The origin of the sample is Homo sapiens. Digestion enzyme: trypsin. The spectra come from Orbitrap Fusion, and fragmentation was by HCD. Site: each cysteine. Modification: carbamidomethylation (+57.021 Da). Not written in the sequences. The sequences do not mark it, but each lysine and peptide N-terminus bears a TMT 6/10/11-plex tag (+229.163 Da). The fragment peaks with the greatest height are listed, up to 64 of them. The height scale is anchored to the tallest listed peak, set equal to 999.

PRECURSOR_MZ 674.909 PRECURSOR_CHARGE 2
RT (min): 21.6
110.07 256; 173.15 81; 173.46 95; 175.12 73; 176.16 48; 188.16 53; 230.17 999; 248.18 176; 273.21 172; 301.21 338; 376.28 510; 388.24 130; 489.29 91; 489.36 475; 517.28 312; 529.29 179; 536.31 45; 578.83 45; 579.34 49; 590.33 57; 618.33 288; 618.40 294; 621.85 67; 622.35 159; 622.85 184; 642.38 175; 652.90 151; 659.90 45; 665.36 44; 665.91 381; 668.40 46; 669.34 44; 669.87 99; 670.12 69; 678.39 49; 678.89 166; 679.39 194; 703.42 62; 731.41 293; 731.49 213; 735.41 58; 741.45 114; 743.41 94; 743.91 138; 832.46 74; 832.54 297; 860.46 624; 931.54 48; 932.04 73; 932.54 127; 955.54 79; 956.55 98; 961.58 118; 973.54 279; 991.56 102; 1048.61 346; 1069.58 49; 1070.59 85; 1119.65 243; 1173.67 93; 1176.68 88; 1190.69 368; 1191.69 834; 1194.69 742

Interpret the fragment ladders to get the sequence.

The precursor's neutral mass is 1347.803 Da, given m/z 674.909 and charge 2+.

y fragments, read from the C-terminus, starting with one water and one proton (19.018):
y1 376.28: +357.26 = K(+229.16)
y2 489.36: +113.08 = L/I
y3 618.40: +129.04 = E
y4 731.49: +113.09 = L/I
y5 832.54: +101.05 = T
y6 961.58: +129.04 = E
y7 1048.61: +87.03 = S
Remaining mass between the last y ion and MH+: 300.20 = A with the terminal +229.16

We read the b series from the N-terminus, starting from a proton (1.007):
b1 301.21: +300.20 = A with the terminal +229.16
b2 388.24: +87.03 = S
b3 517.28: +129.04 = E
b4 618.33: +101.05 = T
b5 731.41: +113.08 = L/I
b6 860.46: +129.05 = E
b7 973.54: +113.08 = L/I
Remainder from the last b ion to MH+ minus water: 357.26 = K(+229.16)

Sequence matched: ASETLELK (theoretical mass 1347.802 Da). Caveat: nothing in these steps tells L from I.

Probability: 0.99
Peaks accounted for:
whole tag	230.17
a1	273.21
b1	301.21
y1	376.28
b2	388.24
a3	489.29
y2	489.36
b3	517.28
a4	590.33
b4	618.33
y3	618.40
parent-H2O++	665.91
a5	703.42
b5	731.41
y4	731.49
a6	832.46
y5	832.54
b6	860.46
y6	961.58
b7	973.54
y7	1048.61